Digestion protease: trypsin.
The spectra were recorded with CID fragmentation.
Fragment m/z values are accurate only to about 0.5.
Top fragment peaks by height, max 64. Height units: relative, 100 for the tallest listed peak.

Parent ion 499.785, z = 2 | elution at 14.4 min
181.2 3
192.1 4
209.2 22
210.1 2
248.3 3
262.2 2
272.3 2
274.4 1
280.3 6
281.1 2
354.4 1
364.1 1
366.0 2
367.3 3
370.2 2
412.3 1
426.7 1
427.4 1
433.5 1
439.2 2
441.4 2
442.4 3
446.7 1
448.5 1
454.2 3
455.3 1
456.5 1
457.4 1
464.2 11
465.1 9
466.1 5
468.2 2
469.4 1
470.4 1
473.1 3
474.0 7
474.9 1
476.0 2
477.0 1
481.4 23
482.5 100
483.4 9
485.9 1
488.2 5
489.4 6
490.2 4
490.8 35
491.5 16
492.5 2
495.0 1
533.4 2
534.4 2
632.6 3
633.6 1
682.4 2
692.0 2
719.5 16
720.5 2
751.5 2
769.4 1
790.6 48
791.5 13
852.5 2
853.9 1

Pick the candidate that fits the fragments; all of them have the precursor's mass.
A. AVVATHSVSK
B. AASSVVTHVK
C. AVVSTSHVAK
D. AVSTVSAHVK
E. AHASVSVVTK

E, i.e. AHASVSVVTK. Matched ions (b and y): 4 for A, 5 for B, 5 for C, 4 for D and 14 for E.

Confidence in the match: 99%
Ions assigned: 181.2 a2, 209.2 b2, 248.3 y2, 262.2 b3-H2O, 280.3 b3, 367.3 b4, 464.2 y9++, 490.8 precursor-H2O++, 632.6 y6, 633.6 y6 M+1, 719.5 y7, 720.5 y7 M+1, 790.6 y8, 791.5 y8 M+1, 852.5 b9